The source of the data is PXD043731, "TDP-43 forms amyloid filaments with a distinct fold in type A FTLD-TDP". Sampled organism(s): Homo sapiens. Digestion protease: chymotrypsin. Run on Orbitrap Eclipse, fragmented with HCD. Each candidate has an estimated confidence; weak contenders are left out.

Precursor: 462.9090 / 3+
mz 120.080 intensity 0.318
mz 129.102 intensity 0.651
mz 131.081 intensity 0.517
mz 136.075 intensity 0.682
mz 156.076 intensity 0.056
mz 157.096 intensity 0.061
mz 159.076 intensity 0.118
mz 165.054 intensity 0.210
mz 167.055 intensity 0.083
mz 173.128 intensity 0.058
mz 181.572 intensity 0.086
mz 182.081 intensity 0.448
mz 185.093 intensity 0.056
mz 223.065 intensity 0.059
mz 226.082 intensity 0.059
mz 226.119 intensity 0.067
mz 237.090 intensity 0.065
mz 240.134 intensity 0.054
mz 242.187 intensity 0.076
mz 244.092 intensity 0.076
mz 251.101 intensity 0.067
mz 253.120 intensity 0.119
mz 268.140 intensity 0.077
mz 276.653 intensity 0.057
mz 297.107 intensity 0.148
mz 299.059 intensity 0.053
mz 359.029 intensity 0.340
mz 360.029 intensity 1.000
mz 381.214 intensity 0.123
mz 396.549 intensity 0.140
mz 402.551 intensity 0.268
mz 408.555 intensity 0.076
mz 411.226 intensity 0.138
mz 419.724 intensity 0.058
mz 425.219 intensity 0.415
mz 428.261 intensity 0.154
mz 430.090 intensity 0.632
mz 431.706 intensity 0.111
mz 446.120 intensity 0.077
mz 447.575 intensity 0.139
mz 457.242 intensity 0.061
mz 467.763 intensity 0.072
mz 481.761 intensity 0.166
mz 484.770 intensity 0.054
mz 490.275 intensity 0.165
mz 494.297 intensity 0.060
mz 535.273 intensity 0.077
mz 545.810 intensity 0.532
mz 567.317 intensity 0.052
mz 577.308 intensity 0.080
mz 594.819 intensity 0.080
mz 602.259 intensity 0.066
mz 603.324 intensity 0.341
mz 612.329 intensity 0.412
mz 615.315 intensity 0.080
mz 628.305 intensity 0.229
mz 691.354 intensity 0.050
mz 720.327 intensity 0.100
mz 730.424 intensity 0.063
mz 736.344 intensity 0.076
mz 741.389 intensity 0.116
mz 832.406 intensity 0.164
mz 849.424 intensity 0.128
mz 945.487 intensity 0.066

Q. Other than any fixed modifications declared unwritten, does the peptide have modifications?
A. Yes, it has cyclisation to pyroglutamate on the N-terminus.

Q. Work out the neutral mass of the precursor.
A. Computed: 1385.705 Da. Method: (m/z − 1.00728) × 3.

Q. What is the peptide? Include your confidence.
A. (-17.03)-QRQRPAEIKDY (99%)

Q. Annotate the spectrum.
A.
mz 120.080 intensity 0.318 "none"
mz 129.102 intensity 0.651 "none"
mz 131.081 intensity 0.517 "none"
mz 136.075 intensity 0.682 "immonium Y"
mz 156.076 intensity 0.056 "none"
mz 157.096 intensity 0.061 "none"
mz 159.076 intensity 0.118 "none"
mz 165.054 intensity 0.210 "none"
mz 167.055 intensity 0.083 "none"
mz 173.128 intensity 0.058 "none"
mz 181.572 intensity 0.086 "none"
mz 182.081 intensity 0.448 "y1"
mz 185.093 intensity 0.056 "none"
mz 223.065 intensity 0.059 "none"
mz 226.082 intensity 0.059 "none"
mz 226.119 intensity 0.067 "none"
mz 237.090 intensity 0.065 "none"
mz 240.134 intensity 0.054 "none"
mz 242.187 intensity 0.076 "none"
mz 244.092 intensity 0.076 "none"
mz 251.101 intensity 0.067 "none"
mz 253.120 intensity 0.119 "none"
mz 268.140 intensity 0.077 "b2"
mz 276.653 intensity 0.057 "b4(2+)"
mz 297.107 intensity 0.148 "y2"
mz 299.059 intensity 0.053 "none"
mz 359.029 intensity 0.340 "none"
mz 360.029 intensity 1.000 "none"
mz 381.214 intensity 0.123 "none"
mz 396.549 intensity 0.140 "none"
mz 402.551 intensity 0.268 "none"
mz 408.555 intensity 0.076 "none"
mz 411.226 intensity 0.138 "int PAEI"
mz 419.724 intensity 0.058 "none"
mz 425.219 intensity 0.415 "b7(2+)"
mz 428.261 intensity 0.154 "none"
mz 430.090 intensity 0.632 "none"
mz 431.706 intensity 0.111 "none"
mz 446.120 intensity 0.077 "none"
mz 447.575 intensity 0.139 "none"
mz 457.242 intensity 0.061 "none"
mz 467.763 intensity 0.072 "none"
mz 481.761 intensity 0.166 "b8(2+)"
mz 484.770 intensity 0.054 "none"
mz 490.275 intensity 0.165 "none"
mz 494.297 intensity 0.060 "none"
mz 535.273 intensity 0.077 "b4-NH3"
mz 545.810 intensity 0.532 "b9(2+)"
mz 567.317 intensity 0.052 "none"
mz 577.308 intensity 0.080 "none"
mz 594.819 intensity 0.080 "none"
mz 602.259 intensity 0.066 "none"
mz 603.324 intensity 0.341 "b10(2+)"
mz 612.329 intensity 0.412 "none"
mz 615.315 intensity 0.080 "none"
mz 628.305 intensity 0.229 "none"
mz 691.354 intensity 0.050 "none"
mz 720.327 intensity 0.100 "none"
mz 730.424 intensity 0.063 "none"
mz 736.344 intensity 0.076 "none"
mz 741.389 intensity 0.116 "none"
mz 832.406 intensity 0.164 "b7-NH3"
mz 849.424 intensity 0.128 "b7"
mz 945.487 intensity 0.066 "b8-NH3"

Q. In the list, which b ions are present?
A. b2, b4, b7, b8, b9 and b10.

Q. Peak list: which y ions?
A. y1 and y2.